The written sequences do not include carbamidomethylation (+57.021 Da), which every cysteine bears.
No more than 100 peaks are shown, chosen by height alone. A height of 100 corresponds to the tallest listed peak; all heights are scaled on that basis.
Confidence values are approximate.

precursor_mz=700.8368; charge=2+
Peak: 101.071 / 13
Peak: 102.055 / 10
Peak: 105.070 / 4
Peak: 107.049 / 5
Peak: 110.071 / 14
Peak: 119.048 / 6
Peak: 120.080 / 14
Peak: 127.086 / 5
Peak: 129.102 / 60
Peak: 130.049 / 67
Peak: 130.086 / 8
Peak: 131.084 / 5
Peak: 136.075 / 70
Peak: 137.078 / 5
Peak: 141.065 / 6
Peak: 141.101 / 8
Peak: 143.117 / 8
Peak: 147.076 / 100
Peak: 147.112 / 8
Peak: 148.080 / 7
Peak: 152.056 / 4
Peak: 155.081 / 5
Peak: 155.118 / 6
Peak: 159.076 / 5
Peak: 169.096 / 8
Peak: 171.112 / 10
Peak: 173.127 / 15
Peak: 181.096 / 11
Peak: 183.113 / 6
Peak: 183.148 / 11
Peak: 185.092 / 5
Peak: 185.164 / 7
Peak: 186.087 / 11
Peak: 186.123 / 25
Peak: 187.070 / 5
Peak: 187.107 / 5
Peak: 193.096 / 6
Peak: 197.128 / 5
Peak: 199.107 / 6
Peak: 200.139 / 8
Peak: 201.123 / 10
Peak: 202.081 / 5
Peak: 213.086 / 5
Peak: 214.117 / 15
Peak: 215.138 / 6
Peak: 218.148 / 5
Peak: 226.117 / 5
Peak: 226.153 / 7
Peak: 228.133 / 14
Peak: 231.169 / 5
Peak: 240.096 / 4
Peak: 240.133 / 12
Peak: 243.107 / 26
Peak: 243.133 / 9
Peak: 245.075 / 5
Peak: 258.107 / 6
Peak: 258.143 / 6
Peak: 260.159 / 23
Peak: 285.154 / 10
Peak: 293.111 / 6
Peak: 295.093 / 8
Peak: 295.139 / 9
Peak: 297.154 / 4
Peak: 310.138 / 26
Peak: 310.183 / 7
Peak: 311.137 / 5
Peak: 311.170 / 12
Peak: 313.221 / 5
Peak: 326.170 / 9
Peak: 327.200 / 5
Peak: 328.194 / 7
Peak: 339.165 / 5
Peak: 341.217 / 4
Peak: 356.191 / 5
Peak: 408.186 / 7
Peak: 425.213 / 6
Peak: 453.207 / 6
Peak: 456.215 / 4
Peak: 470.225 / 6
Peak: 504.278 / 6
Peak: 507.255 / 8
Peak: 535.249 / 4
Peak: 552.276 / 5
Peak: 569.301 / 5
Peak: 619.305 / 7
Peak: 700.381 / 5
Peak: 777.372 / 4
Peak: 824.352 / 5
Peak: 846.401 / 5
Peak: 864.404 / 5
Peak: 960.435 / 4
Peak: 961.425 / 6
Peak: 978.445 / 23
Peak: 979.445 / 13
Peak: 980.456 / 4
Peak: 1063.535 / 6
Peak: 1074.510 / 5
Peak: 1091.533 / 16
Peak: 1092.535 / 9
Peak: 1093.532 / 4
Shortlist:
1. KEFVDTGSNLYQ | confident, 99%
PTMs: none
Calculated monoisotopic mass: 1399.6620 Da
Cleavages seen: 8 of 11
Protein match: Phosphomethylpyrimidine synthase (thiC, P45740)
Residues: 579-590
Protein's organism: Bacillus subtilis
Measured neutral mass: 1399.659 Da
Specificity: one end was not made by the enzyme
Residues whose order the peaks leave open: K1-E2, F3-V4, T6-G7
Peak annotations:
- immonium Q, 101.07
- immonium E, 102.06
- immonium F, 120.08
- y1-NH3, 130.05
- immonium Y, 136.08
- immonium Y isotope, 137.08
- y1, 147.08
- y1 isotope, 148.08
- b2-H2O, 240.13
- b2, 258.14
- y2-NH3, 293.11
- y2, 310.14
- b4, 504.28
- b5, 619.31
- b7, 777.37
- b8-H2O, 846.40
- b8, 864.40
- b9-H2O, 960.44
- b9-NH3, 961.43
- b9, 978.45
- b9 isotope, 979.45
- b9 2nd isotope, 980.46
- a10, 1063.54
- b10-NH3, 1074.51
- b10, 1091.53
- b10 isotope, 1092.54
- b10 2nd isotope, 1093.53

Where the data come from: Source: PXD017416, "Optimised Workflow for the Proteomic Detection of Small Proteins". Sample origin: Bacillus subtilis subsp. subtilis str. 168. Conditions of this sample: strain: 168 trp+; material: cells (intracellular proteins); extract: Lys-C digest; method: Q Exactive, HCD. Peptide fragmentation: HCD.